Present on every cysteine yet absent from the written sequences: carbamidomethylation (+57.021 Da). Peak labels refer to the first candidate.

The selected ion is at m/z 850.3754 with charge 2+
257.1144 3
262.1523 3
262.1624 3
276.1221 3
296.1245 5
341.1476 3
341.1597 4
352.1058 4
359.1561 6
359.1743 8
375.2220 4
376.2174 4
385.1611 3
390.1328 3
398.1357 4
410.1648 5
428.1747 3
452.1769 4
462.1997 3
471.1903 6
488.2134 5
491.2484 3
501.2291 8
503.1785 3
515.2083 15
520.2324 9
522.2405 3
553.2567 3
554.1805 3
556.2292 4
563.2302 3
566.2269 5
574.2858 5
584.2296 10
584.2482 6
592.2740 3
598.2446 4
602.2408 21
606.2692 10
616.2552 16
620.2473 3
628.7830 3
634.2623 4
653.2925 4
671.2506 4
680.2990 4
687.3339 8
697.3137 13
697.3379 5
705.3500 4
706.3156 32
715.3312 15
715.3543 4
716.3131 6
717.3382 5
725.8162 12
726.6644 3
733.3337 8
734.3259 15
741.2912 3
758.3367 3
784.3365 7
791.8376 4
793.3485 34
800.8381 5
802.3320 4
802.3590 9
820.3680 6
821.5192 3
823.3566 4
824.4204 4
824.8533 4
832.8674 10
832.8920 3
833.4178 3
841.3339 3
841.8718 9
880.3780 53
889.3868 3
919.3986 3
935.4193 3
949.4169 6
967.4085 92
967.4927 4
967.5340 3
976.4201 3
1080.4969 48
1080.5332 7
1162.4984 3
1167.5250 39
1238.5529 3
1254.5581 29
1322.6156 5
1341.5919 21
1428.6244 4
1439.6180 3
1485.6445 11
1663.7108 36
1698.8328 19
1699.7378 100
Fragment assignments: 262.1523: y2+ +SR; 520.2324: y4+ +EE; 706.3156: y5+ +W; 793.3485: y6+ +S; 880.3780: y7+ +S; 967.4085: y8+ +S; 1080.4969: y9+ +I; 1167.5250: y10+ +S; 1254.5581: y11+ +S; 1341.5919: y12+ +S; 1428.6244: y13+ +S; 1485.6445: y14+ +G; 800.8381: y15++ +D; 359.1561: b4+; 620.2473: b7+ +SSS; 733.3337: b8+ +I; 820.3680: b9+ +S; 734.3259: y14-H2O++; 791.8376: y15-H2O++; 341.1476: b4-H2O+; 428.1747: b5-H2O+; 515.2083: b6-H2O+; 602.2408: b7-H2O+; 715.3312: b8-H2O+; 802.3590: b9-H2O+; 889.3868: b10-H2O+; 976.4201: b11-H2O+; 1162.4984: b12-H2O+; 1699.7378: prec+
Best candidate: VDGSSSSISSSWEESR (prob. 99%)
Modifications: none
Formula: C68H106N20O31
Theoretical neutral mass: 1698.7333 Da
Error: +1.7 ppm
Share of listed intensity explained: 60%
From protein: Ig-like domain-containing protein (A0A8D0AJ88)
Position in protein: 27-42
Precursor neutral mass: 1698.736 Da

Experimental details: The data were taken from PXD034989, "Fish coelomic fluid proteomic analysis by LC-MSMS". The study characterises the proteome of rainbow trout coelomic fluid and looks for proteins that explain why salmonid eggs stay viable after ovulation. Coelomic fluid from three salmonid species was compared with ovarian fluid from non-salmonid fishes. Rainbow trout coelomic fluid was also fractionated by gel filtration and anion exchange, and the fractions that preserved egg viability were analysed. The protein sample was treated with trypsin for digestion. Measured on timsTOF Pro.